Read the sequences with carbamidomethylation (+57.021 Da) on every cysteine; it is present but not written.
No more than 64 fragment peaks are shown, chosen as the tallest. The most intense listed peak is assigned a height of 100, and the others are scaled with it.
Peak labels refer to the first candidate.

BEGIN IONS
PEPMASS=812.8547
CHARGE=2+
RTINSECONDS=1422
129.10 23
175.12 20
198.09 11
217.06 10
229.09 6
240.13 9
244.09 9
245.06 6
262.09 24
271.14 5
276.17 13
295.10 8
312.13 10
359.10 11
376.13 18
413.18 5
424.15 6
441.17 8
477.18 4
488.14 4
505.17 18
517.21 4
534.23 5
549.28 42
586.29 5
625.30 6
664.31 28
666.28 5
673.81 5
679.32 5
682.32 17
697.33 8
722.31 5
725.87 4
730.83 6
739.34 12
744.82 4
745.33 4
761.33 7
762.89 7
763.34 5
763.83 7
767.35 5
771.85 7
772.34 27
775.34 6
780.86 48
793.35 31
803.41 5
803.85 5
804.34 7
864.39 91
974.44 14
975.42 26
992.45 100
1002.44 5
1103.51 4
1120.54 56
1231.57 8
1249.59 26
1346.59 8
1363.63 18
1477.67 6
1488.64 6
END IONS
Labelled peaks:
  175.12 y1 +R
  276.17 y2 +T
  549.28 y4 +CI
  664.31 y5 +D
  793.35 y6 +E
  864.39 y7 +A
  992.45 y8 +Q
  1120.54 y9 +K
  1249.59 y10 +E
  625.30 y10²⁺
  1363.63 y11 +N
  682.32 y11²⁺
  1477.67 y12 +N
  739.34 y12²⁺
  262.09 b2 +M(ox)N
  376.13 b3 +N
  505.17 b4 +E
  761.33 b6 +KQ
  775.34 y6-H2O
  974.44 y8-H2O
  975.42 y8-NH3
  1103.51 y9-NH3
  1231.57 y10-H2O
  1346.59 y11-NH3
  673.81 y11-NH3²⁺
  730.83 y12-NH3²⁺
  198.09 b2-CH4SO
  245.06 b2-NH3
  312.13 b3-CH4SO
  359.10 b3-NH3
  441.17 b4-CH4SO
  488.14 b4-NH3
  697.33 b6-CH4SO
  666.28 b11-H2O²⁺
  477.18 a4
  780.86 parent-CH4SO²⁺
  803.85 parent-H2O²⁺
  804.34 parent-NH3²⁺
  229.09 internal NN
  244.09 internal NE
Candidate: M(ox)NNEKQAEDCITR
Conf.: near certain, 99%
Runners-up: none in contention
Modified residues: oxidation on M1
Formula: C62H105N21O26S2
Calculated mass: 1623.6981 Da
Error: -2.0 ppm
Share of listed intensity explained: 81%
Protein's organism: Homo sapiens
Precursor neutral mass: 1623.695 Da
Order not shown by the fragments: C10-I11

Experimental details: Species: Homo sapiens. The proteins were cleaved with trypsin. Fragmentation type: HCD.